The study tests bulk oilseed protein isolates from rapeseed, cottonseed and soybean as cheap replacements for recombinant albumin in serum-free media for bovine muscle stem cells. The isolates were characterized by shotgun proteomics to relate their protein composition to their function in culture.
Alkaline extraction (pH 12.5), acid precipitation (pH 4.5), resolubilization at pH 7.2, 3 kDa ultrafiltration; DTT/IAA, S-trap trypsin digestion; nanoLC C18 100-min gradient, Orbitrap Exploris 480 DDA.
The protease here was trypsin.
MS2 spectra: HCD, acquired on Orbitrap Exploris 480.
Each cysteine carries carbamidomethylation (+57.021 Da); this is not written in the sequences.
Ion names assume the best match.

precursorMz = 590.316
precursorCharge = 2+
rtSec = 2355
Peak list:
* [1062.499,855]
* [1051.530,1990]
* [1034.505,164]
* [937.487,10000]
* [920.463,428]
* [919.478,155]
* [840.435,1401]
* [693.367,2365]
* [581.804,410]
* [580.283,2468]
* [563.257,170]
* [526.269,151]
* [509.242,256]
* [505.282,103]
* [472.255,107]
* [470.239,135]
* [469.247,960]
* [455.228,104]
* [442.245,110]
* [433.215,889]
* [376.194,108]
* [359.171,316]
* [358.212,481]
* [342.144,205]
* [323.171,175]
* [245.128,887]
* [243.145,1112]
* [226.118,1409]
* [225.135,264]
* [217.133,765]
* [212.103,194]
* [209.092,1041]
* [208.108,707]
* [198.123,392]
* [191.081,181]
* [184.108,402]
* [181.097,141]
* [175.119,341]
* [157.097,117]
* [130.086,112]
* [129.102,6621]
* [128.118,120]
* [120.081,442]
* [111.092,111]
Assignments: 175.119: y1, 376.194: y3, 433.215: y4, 580.283: y5, 693.367: y6, 840.435: y7, 937.487: y8, 469.247: y8++, 1051.530: y9, 526.269: y9++, 243.145: b2, 359.171: y3-NH3, 563.257: y5-NH3, 919.478: y8-H2O, 920.463: y8-NH3, 1034.505: y9-NH3, 225.135: b2-H2O, 226.118: b2-NH3, 323.171: b3-NH3, 470.239: b4-NH3, 581.804: precursor-NH3++, 184.108: internal NP-CO, 212.103: internal NP, 217.133: internal PF-CO, 245.128: internal PF, 358.212: internal PFL, 472.255: internal NPFL, 505.282: internal PFLF, 120.081: immonium F
Best match: KNPFLFGSNR
Assignment confidence: 99%
Modified residues: none
Matched intensity: 72%
Stretches of unproven order: S8-N9